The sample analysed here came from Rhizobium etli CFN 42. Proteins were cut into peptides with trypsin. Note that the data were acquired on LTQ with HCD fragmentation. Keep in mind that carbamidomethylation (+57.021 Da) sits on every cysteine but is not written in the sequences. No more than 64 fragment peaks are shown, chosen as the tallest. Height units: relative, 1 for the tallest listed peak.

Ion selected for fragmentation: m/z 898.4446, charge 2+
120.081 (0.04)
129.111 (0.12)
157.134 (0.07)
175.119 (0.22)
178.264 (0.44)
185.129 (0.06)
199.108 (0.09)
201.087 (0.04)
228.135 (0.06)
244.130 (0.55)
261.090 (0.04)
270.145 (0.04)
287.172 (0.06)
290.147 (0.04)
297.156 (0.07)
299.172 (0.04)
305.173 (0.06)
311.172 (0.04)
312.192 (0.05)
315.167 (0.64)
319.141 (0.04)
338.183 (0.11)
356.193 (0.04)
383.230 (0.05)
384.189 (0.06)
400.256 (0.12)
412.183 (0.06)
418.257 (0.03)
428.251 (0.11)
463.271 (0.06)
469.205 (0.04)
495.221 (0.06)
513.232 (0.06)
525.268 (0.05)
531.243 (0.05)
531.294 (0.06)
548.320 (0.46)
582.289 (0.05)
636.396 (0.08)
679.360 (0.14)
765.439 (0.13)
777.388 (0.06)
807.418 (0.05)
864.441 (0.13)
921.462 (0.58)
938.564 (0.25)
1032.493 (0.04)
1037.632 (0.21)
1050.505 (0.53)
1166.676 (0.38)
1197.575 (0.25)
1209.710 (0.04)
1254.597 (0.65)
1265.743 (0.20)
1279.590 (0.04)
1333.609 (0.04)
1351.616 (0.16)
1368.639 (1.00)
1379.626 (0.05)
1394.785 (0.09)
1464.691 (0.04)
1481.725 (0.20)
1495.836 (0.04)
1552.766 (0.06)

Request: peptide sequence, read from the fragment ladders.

The 2+ precursor at m/z 898.4446 corresponds to a neutral mass of 1794.875 Da.

Stepping through the y ions from the C-terminus, beginning from water plus a proton (19.018):
y1 175.119: +156.101 = R
y2 338.183: +163.064 = Y
y4 548.320: +210.137 = a gap consistent with L/I + P
y5 679.360: +131.040 = M
y6 807.418: +128.058 = Q
y7 864.441: +57.023 = G
y8 921.462: +57.021 = G
y9 1050.505: +129.043 = E
y10 1197.575: +147.070 = F
y11 1254.597: +57.022 = G
y12 1368.639: +114.042 = N
y13 1481.725: +113.086 = L/I
y14 1552.766: +71.041 = A
Last y -> MH+ (whole peptide): 243.12 = a gap consistent with D + K, or G + W, or R + S

The b series is read from the N-terminus and starts from a proton (1.007):
b? 244.130: +243.123 = a gap consistent with D + K, or R + S
b? 315.167: +71.037 = A
b? 428.251: +113.084 = L/I

Result: [243.123]ALNGFEGGQM[210.137]YR, incomplete where a mass is shown. I and L are not distinguished.

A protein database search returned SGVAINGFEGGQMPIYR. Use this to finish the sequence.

- SGV: calculated 243.122, observed 243.123
- PI: calculated 210.137, observed 210.137
Total: 1794.872 Da calculated, 1794.875 Da from the precursor.

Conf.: 0.99
Interpreted peaks:
Imm-F	120.081
int. AI-CO	157.134
y1	175.119
int. AI	185.129
int. IN	228.135
b3	244.130
a4	287.172
b4-H2O	297.156
int. AIN	299.172
b4	315.167
int. NGF	319.141
y2	338.183
int. AING	356.193
a5	400.256
b5	428.251
b6-NH3	525.268
y4-NH3	531.294
y4	548.320
b7-NH3	582.289
y5	679.360
y6	807.418
y7	864.441
y8	921.462
y9-H2O	1032.493
y9	1050.505
y10	1197.575
y11	1254.597
y12-NH3	1351.616
y12	1368.639
y13-NH3	1464.691
y13	1481.725
y14	1552.766